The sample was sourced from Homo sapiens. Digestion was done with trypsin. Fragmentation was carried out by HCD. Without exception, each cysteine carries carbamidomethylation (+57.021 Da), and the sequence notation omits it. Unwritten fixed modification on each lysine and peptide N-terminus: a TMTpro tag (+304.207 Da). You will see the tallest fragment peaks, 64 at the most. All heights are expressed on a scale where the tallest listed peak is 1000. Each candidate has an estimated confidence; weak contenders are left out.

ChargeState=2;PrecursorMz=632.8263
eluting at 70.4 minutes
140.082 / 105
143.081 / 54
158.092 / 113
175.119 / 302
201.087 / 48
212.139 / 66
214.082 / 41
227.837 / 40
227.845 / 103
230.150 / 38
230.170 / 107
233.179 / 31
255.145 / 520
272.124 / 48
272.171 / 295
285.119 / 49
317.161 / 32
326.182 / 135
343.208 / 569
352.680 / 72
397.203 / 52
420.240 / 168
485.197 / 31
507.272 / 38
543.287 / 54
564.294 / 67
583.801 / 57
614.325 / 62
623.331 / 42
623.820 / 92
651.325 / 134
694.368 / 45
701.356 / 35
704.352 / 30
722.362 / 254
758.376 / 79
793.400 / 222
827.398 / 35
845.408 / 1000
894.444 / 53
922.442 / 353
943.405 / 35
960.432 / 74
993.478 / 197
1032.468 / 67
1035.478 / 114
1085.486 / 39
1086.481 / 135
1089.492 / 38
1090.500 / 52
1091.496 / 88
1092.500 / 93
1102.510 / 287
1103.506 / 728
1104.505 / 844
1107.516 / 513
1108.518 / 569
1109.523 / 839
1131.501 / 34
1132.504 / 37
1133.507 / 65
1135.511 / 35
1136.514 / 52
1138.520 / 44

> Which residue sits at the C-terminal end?
R = arginine.

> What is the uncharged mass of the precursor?
1263.638 Da, obtained as 2 × (m/z − 1.00728).

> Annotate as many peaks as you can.
ion	m/z
y1 +R	175.119
y2 +P	272.171
y3 +A	343.208
y5 +AE	543.287
y6 +A	614.325
y7 +S	701.356
y8 +G	758.376
y9 +S	845.408
b1 +D	420.240
b2 +S	507.272
b3 +G	564.294
b4 +S	651.325
b5 +A	722.362
b6 +A	793.400
b7 +E	922.442
b8 +A	993.478
y1-NH3	158.092
y2-NH3	255.145
y3-NH3	326.182
y9-H2O	827.398
b5-H2O	704.352
a4	623.331
a5	694.368
a7	894.444
p-H2O++	623.820
internal-AA	143.081
internal-AE	201.087
internal-AAE	272.124

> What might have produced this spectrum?
  DSGSAAEAPR: 0.99

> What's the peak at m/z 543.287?
The ion y5 accounts for m/z 543.287: the last 5 residues (AEAPR), charge 1+.

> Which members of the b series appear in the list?
b1, b2, b3, b4, b5, b6, b7 and b8.

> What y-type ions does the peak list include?
y1, y2, y3, y5, y6, y7, y8 and y9.